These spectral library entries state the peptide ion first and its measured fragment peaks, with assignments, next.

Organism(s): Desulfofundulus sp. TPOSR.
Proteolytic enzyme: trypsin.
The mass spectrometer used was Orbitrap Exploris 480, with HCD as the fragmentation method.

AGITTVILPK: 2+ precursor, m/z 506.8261
[
102.056(207)
104.054(186)
120.081(613)
129.103(569) = y1-H2O
130.087(236) = y1-NH3
136.077(290)
143.119(146)
147.113(355) = y1
169.134(463)
177.103(396)
186.124(560)
197.129(339)
209.093(253)
215.141(163)
244.167(613) = y2
246.182(393)
332.235(175)
385.188(155)
412.201(353)
415.259(183) = int(ITTV)
462.766(161)
463.270(359)
521.319(154)
532.351(161)
544.315(211)
544.816(230)
569.404(247) = y5
578.835(151)
586.298(179)
608.324(321)
609.318(146)
627.359(182)
627.862(281)
663.384(223)
670.458(403) = y6
699.382(195)
771.503(1000) = y7
792.436(225)
800.429(654)
891.500(246)
]
Chance of being right: 0.99

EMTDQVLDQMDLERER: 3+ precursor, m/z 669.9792
[
101.072(100) = immonium Q
102.056(66) = a1
110.072(79)
129.103(76)
136.076(88)
167.082(193)
175.119(120) = y1
185.093(258)
215.086(67)
215.141(59)
217.083(93) = int(TD)
233.097(391) = a2
243.082(74) = b2-H2O
244.094(110) = int(DQ)
261.092(89) = b2
344.129(110) = b3-H2O
345.142(110) = int(TDQ)
351.701(62) = y5++
381.227(62)
459.158(97) = b4-H2O
498.817(226)
530.759(62)
538.764(426) = y8++
549.343(111)
596.277(361) = y9++
652.819(1000) = y10++
658.314(63)
661.405(98)
702.357(749) = y11++
722.425(114)
757.379(113) = y12-H2O++
757.873(377) = y12-NH3++
766.383(333) = y12++
815.387(63) = y13-NH3++
823.898(383) = y13++
865.913(65) = y14-NH3++
874.424(728) = y14++
939.951(70) = y15++
996.628(164)
1174.523(63) = y9-NH3
]
Chance of being right: 0.99

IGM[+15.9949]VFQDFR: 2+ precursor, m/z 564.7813
[
120.082(181) = immonium F
129.103(243)
157.135(146)
171.114(163) = b2
175.119(342) = y1
185.130(197)
199.181(902)
205.065(125)
219.118(132)
227.177(438)
243.135(130)
256.168(257)
318.148(297) = b3
322.189(574) = y2
390.708(128)
402.248(344)
517.276(164)
555.319(130)
588.315(385)
608.380(136)
635.386(250)
659.351(221)
660.351(265)
667.322(125)
683.357(164)
691.935(290)
701.396(365)
712.343(792) = y5
745.423(123)
749.448(388)
758.418(171)
759.419(222)
772.436(529)
811.417(653) = y6
883.466(125)
901.478(1000)
943.541(154)
951.475(439) = y8-CH4SO
1014.556(184)
1015.475(369) = y8
]
Chance of being right: 0.99

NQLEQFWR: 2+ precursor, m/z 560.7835
[
115.051(63)
132.077(437)
157.134(41)
159.092(66) = immonium W
175.120(206) = y1
184.072(53)
201.124(44)
209.057(91)
215.115(34) = a2
226.083(257) = b2-NH3
243.110(421) = b2
280.130(46)
293.163(60)
294.144(44)
322.141(44)
339.170(40) = b3-NH3
344.175(40) = y2-NH3
356.194(98) = b3
361.199(141) = y2
446.261(38)
494.755(91) = y7-H2O++
497.561(42)
497.890(67)
508.268(223) = y3
526.239(43)
534.752(42)
535.247(80)
543.263(96)
619.303(72) = y4-NH3
636.327(406) = y4
730.331(41)
747.360(137) = y5-H2O
748.349(71) = y5-NH3
765.371(823) = y5
775.353(39)
861.436(33) = y6-NH3
878.456(1000) = y6
891.522(41)
989.482(81) = y7-NH3
1016.500(179)
]
Chance of being right: 0.99

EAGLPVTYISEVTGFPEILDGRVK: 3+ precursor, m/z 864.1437
[
120.081(107) = immonium F
129.103(177) = y1-H2O
143.119(93)
169.135(143) = int(PV-CO)
173.092(100) = a2
183.078(165) = b2-H2O
197.130(141) = int(PV)
199.145(210)
212.104(177)
258.110(415) = b3
298.178(157) = int(PVT)
325.187(131)
343.200(196)
459.303(111) = y4
461.243(135) = int(PVTY)
513.803(155) = y9++
574.331(168) = y5
687.428(87) = y6
741.079(136)
765.074(133)
765.419(125)
780.417(81) = y14++
790.414(113)
824.449(99)
880.493(174) = y16++
1012.529(144) = y18++
1013.038(198) = y18++ M+1
1026.614(376) = y9
1027.597(169)
1062.577(77)
1074.601(115)
1110.616(542) = y20++
1111.104(1000)
1111.589(515)
1115.271(81)
1147.128(136)
1230.681(164) = y11
1331.746(146) = y12
1431.825(84)
1646.892(141) = y15
]
Chance of being right: 0.90